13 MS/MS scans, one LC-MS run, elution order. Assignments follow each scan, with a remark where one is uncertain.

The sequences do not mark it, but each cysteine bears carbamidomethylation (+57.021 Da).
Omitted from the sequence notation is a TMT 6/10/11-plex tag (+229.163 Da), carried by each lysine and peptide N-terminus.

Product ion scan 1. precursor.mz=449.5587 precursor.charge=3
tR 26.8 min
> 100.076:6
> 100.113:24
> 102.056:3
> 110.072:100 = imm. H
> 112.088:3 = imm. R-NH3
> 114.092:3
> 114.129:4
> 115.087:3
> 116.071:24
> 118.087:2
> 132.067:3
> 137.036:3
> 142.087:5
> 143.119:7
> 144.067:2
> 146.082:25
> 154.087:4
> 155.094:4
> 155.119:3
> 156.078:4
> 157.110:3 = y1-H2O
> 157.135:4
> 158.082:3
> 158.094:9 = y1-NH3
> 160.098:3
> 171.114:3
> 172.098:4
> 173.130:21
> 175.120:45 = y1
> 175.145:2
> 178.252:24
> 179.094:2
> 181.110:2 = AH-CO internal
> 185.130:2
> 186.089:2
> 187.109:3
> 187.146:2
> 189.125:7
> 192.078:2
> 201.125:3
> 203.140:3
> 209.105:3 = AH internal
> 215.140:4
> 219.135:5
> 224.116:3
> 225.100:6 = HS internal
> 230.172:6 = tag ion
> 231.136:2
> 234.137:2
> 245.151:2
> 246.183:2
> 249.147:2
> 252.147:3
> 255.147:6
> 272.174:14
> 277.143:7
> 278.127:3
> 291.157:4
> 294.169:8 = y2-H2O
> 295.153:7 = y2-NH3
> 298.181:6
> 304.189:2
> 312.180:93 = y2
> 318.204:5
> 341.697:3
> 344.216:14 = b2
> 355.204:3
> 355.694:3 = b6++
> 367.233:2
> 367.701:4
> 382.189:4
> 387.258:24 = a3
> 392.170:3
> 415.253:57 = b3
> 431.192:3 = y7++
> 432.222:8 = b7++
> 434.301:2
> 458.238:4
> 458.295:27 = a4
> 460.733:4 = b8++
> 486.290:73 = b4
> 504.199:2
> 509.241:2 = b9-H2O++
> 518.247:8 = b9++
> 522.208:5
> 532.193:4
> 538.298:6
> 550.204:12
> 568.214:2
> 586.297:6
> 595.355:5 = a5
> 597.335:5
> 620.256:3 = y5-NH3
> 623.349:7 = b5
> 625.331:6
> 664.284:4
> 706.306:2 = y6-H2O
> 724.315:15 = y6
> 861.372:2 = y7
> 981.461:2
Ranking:
* GGAAHSH(+15.99)GDHR (prob. 0.90)
Monoisotopic mass: 1345.6438 Da
Share of listed intensity explained: 59%

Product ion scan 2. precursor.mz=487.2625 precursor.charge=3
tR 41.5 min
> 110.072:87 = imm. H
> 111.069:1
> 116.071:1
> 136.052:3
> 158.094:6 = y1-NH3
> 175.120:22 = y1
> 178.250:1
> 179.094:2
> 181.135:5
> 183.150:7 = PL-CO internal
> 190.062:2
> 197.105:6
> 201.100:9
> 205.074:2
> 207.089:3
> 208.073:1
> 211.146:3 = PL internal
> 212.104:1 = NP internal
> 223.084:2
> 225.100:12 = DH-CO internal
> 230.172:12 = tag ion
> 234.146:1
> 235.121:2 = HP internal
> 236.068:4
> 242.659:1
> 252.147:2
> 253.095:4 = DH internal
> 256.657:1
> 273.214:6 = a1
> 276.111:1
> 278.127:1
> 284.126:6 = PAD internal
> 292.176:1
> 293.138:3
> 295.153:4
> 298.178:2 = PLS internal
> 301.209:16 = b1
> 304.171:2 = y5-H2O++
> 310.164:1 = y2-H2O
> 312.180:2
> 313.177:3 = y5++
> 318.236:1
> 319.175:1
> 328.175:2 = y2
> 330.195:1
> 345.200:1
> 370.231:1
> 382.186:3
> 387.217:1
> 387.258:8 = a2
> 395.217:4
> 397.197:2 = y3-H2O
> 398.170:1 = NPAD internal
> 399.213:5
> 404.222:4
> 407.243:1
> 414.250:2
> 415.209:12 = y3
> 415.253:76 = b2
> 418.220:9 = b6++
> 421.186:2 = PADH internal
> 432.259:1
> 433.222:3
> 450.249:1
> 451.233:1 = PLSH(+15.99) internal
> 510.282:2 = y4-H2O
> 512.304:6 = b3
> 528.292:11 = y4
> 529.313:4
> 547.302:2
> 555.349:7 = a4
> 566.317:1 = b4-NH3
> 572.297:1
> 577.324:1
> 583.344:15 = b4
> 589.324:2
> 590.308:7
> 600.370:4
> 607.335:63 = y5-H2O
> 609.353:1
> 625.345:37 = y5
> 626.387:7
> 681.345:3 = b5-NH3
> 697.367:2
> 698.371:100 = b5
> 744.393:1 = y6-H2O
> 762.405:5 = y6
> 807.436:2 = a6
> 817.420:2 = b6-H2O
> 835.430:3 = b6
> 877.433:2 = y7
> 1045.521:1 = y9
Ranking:
* ANPADHPLSH(+15.99)R (prob. 0.60)

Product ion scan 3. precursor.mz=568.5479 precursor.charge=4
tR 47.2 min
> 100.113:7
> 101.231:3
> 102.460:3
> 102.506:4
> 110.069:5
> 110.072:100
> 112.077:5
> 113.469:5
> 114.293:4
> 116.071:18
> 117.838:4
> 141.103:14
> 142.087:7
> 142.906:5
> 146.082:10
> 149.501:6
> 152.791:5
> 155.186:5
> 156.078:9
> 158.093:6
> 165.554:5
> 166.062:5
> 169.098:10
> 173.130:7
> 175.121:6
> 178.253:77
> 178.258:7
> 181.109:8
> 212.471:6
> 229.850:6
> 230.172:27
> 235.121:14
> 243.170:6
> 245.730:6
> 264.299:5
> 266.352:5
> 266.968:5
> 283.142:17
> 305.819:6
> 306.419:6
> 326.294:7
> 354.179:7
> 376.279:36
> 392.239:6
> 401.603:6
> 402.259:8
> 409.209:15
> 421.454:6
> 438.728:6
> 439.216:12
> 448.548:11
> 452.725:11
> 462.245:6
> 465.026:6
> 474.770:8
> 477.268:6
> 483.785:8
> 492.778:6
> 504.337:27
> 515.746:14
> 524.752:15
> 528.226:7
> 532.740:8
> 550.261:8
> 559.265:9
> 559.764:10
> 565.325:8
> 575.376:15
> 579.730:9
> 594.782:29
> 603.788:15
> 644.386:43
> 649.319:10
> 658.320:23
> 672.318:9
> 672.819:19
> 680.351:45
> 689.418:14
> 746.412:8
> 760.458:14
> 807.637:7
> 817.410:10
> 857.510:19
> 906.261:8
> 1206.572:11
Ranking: unassigned

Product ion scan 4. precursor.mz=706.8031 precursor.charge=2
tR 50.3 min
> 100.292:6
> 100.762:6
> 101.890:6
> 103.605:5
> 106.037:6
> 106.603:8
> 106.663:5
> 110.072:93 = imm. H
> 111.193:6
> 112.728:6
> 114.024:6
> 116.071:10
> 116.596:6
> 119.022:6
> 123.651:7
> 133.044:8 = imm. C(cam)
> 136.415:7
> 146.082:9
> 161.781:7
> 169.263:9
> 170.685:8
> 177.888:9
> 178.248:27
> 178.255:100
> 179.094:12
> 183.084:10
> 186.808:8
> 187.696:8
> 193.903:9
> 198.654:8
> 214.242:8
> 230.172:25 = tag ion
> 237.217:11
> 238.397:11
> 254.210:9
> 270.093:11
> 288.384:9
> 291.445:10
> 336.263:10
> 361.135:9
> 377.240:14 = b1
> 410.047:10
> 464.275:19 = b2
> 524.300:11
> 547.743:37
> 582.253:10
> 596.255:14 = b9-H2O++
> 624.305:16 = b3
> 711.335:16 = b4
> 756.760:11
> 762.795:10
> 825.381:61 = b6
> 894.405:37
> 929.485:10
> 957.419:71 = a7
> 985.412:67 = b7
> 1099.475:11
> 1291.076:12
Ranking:
* FSCSGGCHSAN (prob. 0.98)
Monoisotopic mass: 1411.5812 Da
Share of listed intensity explained: 42%

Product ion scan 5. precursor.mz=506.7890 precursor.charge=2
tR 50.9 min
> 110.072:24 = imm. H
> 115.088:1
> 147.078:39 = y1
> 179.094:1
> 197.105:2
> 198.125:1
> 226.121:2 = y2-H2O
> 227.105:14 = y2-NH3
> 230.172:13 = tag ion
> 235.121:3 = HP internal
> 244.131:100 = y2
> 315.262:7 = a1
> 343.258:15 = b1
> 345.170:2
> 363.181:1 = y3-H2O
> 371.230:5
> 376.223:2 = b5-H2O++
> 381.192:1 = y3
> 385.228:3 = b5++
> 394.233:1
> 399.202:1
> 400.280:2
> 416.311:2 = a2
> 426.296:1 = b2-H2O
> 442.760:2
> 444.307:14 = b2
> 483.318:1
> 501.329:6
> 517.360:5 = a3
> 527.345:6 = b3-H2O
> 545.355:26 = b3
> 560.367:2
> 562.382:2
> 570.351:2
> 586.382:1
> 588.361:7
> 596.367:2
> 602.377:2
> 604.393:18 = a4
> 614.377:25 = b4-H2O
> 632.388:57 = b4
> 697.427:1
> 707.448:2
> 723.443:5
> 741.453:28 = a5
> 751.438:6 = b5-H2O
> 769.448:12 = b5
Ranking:
* LTTSHPQ (prob. 0.99)
Monoisotopic mass: 1011.5552 Da
Share of listed intensity explained: 89%

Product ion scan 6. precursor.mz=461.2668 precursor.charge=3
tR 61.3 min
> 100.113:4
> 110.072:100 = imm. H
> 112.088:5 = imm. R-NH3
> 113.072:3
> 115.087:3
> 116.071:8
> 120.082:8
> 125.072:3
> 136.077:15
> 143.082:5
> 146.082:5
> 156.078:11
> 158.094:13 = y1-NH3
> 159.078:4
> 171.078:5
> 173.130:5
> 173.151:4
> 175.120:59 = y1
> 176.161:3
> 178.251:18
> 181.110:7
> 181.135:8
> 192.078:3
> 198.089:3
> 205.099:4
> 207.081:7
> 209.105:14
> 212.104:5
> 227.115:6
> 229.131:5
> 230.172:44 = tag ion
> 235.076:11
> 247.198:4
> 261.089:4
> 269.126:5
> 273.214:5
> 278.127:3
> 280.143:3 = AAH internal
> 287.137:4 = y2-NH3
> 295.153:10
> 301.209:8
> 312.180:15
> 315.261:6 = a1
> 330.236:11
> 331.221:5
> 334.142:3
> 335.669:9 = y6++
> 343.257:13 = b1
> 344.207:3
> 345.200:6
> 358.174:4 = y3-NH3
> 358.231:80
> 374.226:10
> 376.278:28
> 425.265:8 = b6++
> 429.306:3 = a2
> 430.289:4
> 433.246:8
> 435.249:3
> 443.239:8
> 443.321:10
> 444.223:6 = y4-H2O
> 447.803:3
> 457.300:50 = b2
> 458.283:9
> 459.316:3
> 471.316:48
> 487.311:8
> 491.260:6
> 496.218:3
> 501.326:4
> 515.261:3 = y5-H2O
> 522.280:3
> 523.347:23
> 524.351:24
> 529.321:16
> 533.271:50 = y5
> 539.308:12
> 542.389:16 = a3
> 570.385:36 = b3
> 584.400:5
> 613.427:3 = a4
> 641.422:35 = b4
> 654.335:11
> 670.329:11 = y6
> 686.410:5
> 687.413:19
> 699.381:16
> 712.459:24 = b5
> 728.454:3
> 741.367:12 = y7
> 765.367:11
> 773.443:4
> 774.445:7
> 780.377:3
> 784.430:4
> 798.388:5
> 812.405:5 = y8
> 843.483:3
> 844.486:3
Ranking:
* INIAAHASAER (prob. 0.99)
Monoisotopic mass: 1380.7677 Da
Share of listed intensity explained: 44%

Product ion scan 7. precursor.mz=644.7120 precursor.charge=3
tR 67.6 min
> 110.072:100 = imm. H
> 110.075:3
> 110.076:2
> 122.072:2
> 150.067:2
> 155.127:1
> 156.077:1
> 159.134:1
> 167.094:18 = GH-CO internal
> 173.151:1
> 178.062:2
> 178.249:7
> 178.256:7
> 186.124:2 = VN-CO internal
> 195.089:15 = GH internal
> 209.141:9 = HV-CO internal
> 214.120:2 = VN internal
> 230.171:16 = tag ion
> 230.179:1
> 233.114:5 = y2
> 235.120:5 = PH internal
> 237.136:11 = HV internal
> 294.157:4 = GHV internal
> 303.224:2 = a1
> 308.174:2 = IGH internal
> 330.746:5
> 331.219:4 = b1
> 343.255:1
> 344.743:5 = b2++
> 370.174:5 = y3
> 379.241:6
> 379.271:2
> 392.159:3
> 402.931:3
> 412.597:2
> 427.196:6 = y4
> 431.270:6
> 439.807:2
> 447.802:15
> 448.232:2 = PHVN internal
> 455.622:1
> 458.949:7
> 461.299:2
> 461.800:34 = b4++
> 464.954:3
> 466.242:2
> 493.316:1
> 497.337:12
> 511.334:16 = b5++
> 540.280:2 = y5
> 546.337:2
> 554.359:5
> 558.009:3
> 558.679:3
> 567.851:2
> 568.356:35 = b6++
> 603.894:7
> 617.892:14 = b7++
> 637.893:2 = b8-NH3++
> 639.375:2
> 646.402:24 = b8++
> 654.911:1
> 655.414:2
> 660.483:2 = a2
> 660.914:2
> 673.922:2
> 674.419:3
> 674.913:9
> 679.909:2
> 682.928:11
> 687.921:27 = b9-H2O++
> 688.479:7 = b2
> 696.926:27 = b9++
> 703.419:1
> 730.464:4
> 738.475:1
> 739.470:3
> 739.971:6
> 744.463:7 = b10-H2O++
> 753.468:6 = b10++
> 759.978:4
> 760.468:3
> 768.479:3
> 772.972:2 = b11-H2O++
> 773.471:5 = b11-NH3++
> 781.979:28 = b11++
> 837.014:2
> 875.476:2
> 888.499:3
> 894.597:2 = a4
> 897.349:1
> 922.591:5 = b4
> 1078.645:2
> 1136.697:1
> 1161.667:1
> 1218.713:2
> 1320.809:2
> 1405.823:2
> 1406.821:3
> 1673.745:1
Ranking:
* TKPHVNVGTIGHVD (prob. 0.99)
Monoisotopic mass: 1931.0994 Da
Share of listed intensity explained: 69%

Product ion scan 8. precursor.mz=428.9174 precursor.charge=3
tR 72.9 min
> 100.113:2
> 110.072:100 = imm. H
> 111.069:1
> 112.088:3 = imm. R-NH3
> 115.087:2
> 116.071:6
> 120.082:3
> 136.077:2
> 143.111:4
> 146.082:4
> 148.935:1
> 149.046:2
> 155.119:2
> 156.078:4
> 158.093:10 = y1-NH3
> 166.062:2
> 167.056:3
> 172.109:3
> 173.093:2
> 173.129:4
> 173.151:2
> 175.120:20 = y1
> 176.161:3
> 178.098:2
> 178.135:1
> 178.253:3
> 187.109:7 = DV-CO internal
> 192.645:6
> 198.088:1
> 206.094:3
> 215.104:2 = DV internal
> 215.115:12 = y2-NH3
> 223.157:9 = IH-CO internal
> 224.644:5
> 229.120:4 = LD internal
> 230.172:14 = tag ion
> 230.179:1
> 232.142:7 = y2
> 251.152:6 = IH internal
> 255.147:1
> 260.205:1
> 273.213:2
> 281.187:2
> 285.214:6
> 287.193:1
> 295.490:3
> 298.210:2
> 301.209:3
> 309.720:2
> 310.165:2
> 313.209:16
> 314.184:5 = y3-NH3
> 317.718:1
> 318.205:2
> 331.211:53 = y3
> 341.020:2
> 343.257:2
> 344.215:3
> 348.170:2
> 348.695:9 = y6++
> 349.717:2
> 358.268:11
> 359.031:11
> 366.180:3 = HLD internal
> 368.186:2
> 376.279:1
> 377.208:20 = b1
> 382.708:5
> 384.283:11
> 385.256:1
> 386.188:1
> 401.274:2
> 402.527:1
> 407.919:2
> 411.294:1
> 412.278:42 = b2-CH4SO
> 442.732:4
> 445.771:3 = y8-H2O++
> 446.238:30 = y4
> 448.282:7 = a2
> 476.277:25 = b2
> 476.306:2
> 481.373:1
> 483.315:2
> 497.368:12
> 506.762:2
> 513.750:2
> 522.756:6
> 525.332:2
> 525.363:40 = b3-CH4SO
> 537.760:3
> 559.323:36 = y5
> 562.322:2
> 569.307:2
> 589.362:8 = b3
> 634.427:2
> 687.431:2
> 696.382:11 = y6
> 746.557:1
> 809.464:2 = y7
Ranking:
* M(+15.99)VIHLDVGR (prob. 0.99)
Monoisotopic mass: 1283.7223 Da
Share of listed intensity explained: 68%

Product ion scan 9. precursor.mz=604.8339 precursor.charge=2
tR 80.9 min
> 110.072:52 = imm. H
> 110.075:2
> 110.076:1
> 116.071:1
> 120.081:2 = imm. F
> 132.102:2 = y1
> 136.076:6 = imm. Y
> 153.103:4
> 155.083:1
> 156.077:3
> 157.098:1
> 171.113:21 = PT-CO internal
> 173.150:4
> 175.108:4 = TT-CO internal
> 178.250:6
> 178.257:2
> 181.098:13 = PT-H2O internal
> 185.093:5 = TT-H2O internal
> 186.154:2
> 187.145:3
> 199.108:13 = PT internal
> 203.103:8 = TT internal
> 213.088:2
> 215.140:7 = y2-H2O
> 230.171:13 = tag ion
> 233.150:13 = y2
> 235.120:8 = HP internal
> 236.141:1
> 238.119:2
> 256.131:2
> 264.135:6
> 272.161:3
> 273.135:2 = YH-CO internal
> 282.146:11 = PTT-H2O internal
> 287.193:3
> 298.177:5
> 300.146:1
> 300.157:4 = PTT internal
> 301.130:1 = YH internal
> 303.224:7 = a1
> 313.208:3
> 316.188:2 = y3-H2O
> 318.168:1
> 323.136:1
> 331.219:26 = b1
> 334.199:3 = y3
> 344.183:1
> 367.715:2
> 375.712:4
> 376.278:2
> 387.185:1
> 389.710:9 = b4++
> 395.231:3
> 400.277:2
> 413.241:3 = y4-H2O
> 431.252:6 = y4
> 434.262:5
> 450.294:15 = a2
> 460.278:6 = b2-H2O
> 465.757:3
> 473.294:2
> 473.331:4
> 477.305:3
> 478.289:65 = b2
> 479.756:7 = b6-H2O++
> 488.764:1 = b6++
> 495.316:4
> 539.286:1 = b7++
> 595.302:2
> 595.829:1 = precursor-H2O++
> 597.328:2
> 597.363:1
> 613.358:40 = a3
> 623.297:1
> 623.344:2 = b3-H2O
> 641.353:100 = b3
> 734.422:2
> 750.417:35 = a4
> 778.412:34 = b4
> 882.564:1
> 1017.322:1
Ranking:
* TFYHPTTL (prob. 0.99)
Monoisotopic mass: 1207.6440 Da
Share of listed intensity explained: 84%

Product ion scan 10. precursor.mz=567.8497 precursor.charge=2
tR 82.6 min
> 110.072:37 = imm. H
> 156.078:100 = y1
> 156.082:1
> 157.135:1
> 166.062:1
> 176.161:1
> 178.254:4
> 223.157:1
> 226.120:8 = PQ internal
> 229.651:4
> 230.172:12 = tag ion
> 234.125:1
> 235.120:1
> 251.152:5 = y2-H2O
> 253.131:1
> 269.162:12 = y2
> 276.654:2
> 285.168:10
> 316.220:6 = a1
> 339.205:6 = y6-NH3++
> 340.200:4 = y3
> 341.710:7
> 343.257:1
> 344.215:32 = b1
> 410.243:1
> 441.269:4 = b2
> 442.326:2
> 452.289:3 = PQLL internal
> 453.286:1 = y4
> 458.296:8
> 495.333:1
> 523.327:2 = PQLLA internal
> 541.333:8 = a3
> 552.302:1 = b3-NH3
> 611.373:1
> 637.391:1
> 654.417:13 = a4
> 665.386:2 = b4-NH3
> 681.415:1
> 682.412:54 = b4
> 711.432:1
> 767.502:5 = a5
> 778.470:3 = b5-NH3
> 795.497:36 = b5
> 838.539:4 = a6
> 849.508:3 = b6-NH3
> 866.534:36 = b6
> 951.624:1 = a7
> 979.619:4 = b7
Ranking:
* NPQLLALH (prob. 0.99)
Monoisotopic mass: 1133.6760 Da
Share of listed intensity explained: 88%

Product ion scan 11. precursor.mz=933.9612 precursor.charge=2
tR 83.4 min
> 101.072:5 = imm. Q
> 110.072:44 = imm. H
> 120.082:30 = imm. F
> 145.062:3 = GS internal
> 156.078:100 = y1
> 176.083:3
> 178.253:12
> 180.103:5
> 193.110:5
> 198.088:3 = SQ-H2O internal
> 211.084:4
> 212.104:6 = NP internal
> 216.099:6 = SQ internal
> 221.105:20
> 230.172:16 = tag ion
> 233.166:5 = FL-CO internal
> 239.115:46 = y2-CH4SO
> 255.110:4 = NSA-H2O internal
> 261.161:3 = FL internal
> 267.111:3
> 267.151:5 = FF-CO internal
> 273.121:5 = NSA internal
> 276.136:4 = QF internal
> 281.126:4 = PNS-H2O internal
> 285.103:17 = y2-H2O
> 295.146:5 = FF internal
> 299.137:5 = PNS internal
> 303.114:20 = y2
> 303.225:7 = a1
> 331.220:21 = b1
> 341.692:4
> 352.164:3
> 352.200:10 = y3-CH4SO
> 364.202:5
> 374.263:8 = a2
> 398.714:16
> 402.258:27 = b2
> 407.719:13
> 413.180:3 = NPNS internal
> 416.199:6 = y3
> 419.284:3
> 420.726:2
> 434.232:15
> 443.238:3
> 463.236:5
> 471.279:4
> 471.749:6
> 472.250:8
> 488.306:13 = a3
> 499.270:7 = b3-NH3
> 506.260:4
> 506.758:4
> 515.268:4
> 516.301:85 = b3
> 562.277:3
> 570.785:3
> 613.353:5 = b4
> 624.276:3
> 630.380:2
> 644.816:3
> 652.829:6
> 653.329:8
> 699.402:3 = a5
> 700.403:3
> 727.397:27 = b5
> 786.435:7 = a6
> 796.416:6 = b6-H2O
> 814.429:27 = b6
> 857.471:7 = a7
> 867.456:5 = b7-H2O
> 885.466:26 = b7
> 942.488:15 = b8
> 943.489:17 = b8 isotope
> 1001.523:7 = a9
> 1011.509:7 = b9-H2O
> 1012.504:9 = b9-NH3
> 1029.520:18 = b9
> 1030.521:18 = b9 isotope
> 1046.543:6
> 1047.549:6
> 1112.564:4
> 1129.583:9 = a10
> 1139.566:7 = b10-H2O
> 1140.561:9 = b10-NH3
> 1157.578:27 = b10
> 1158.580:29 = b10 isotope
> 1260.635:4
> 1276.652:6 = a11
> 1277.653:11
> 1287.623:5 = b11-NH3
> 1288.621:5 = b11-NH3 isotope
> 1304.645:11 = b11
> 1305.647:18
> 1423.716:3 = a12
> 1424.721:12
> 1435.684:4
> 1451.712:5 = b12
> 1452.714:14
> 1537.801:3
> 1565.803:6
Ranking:
* TANPNSAGSQFFLM(+15.99)H (prob. 0.99)
Monoisotopic mass: 1865.8933 Da
Share of listed intensity explained: 76%

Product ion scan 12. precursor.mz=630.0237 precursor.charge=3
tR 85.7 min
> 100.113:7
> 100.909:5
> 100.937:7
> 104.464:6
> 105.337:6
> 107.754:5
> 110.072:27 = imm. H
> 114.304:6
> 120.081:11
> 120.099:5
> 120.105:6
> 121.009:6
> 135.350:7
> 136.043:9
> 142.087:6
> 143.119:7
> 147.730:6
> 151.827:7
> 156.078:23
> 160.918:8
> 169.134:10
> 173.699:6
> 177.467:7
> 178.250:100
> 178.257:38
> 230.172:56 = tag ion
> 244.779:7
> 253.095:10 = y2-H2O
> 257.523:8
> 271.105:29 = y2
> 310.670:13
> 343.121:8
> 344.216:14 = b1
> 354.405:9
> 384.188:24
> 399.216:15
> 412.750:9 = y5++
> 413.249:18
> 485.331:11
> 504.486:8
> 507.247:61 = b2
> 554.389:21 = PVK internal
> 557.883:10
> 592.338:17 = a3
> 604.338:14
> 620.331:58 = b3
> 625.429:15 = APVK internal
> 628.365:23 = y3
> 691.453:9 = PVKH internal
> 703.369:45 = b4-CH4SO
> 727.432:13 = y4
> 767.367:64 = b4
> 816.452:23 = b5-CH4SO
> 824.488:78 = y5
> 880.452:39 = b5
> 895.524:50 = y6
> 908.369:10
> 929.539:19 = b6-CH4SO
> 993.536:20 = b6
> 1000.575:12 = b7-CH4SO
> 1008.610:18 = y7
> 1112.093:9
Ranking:
* NM(+31.99)IM(+15.99)ILAPVKHD (prob. 0.90)
Monoisotopic mass: 1887.0364 Da
Share of listed intensity explained: 61%

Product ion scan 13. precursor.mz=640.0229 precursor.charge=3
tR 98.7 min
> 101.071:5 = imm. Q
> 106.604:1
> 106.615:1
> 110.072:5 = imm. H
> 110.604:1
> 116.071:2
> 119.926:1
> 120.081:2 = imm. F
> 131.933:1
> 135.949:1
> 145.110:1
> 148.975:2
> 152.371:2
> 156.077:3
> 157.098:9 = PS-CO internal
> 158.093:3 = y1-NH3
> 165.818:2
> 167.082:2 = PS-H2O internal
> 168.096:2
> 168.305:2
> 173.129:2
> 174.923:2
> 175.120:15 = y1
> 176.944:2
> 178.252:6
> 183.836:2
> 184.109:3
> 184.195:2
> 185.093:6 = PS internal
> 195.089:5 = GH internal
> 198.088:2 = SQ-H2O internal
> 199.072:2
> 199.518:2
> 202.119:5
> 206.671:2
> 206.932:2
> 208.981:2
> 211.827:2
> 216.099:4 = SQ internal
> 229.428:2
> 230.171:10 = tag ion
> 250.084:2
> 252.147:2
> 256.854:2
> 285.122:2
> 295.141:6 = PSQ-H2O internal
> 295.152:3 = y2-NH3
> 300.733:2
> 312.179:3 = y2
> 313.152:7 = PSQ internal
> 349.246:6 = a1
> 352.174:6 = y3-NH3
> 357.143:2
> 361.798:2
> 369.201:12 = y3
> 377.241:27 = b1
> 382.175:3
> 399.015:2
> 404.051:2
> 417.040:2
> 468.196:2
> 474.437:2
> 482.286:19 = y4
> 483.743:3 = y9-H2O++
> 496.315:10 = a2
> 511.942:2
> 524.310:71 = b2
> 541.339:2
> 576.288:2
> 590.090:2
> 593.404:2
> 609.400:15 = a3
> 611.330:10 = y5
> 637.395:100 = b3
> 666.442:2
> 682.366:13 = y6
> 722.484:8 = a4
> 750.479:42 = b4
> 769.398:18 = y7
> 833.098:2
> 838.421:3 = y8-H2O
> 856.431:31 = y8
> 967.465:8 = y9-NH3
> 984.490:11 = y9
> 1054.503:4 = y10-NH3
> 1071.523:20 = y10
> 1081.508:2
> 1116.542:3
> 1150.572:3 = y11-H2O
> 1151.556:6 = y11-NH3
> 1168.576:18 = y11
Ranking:
* FFLIPSQSSAEIGHR (prob. 0.75)

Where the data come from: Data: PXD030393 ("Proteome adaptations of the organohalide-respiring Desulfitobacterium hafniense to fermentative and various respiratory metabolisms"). Species sampled: Desulfitobacterium hafniense DCB-2. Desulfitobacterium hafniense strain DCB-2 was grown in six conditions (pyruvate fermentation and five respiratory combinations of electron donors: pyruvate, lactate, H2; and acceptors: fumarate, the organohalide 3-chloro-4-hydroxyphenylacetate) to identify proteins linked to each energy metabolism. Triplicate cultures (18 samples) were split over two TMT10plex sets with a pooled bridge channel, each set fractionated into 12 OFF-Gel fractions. The sample: strain: DCB-2; material: cells; extract: OFF-Gel peptide fraction; fraction: 10. Digestion enzyme: trypsin. The instrument in this experiment was Orbitrap Fusion Lumos; ions were fragmented by HCD.